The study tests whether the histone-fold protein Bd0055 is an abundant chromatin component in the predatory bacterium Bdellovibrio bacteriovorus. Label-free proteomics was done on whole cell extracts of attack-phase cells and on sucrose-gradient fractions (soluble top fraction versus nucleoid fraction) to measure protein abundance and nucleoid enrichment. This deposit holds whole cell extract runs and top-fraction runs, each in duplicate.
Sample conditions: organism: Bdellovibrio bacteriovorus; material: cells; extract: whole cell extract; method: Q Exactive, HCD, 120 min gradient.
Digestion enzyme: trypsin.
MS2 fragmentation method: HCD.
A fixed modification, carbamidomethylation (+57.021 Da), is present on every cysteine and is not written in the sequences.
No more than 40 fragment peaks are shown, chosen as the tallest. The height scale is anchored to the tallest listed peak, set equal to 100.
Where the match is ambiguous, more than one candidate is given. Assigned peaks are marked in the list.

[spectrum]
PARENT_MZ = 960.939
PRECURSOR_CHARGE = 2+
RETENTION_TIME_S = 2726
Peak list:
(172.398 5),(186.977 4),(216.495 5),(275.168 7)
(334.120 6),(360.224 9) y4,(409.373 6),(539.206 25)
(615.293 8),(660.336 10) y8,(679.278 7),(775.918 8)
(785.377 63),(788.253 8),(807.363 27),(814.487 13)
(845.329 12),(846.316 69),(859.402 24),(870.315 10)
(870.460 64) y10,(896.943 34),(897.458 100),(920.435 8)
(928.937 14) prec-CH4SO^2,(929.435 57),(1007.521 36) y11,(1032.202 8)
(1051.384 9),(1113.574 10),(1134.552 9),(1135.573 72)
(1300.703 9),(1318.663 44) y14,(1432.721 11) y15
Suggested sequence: GM[Oxidation]HM[Oxidation]NPVDHPLGGGEGVGK
Posterior probability: 90%
Runners-up: none
Chemical formula: C79H125N25O27S2
Calculated mass: 1919.8618 Da
Matched intensity: 23%
Organism: Bdellovibrio bacteriovorus
Stretches of unproven order: G1-M4, P6-D8, P10-L11, G12-E15, G16-K19